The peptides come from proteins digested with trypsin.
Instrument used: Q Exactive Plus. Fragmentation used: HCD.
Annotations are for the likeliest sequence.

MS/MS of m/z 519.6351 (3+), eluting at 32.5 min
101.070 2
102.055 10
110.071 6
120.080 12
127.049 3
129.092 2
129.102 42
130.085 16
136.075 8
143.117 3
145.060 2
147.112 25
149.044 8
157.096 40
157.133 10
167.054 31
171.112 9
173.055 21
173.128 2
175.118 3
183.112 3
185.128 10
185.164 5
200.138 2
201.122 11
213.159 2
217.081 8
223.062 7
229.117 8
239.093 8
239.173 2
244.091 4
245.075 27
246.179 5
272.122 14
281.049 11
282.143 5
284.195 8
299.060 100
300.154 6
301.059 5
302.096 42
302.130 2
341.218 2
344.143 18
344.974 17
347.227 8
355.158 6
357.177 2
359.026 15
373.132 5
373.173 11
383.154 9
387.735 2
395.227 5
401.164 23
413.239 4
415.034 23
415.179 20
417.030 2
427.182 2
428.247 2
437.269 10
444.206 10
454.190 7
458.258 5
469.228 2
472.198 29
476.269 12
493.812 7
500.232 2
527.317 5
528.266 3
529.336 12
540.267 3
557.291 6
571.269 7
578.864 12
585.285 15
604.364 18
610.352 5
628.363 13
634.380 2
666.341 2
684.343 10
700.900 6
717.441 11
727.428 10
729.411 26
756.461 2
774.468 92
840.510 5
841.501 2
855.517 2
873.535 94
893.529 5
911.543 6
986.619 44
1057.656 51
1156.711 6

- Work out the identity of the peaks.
  y1 +K at 147.112, y2 +V at 246.179, y3 +T at 347.227, y4 +E at 476.269, y5 +K at 604.364, y6 +I at 717.441, y7 +G at 774.468, y7(2+) at 387.735, y8 +V at 873.535, y8(2+) at 437.269, y9 +I at 986.619, y9(2+) at 493.812, y10 +A at 1057.656, y10(2+) at 529.336, y11(2+) +V at 578.864, y13(2+) +DE at 700.900, y14(2+) +G at 729.411, b2 +VG at 157.096, b3 +D at 272.122, b4 +E at 401.164, b5 +V at 500.232, b6 +A at 571.269, y1-NH3 at 130.085, y4-H2O at 458.258, y7-H2O at 756.461, y8-H2O at 855.517, y12-H2O(2+) at 634.380, b4-H2O at 383.154, b7-H2O at 666.341, a2 at 129.102, int(VA-CO) at 143.117, int(GD-CO) at 145.060, int(AI-CO) at 157.133, int(VA) at 171.112, int(GD) at 173.055, int(TV-CO) at 173.128, int(TV-H2O) at 183.112, int(AI) at 185.128, int(IV-CO) at 185.164, int(TV) at 201.122, int(IV) at 213.159, int(DE-CO) at 217.081, int(EV) at 229.117, int(DE) at 245.075, int(EVA-H2O) at 282.143, int(VAI) at 284.195, int(EVA) at 300.154, int(GDE) at 302.096, int(AIVG) at 341.218, int(DEV) at 344.143, int(EVAI) at 413.239, int(DEVA) at 415.179, int(GIKE) at 428.247, immonium E at 102.055

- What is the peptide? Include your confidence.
  VGDEVAIVGIKETVK
Conf.: secure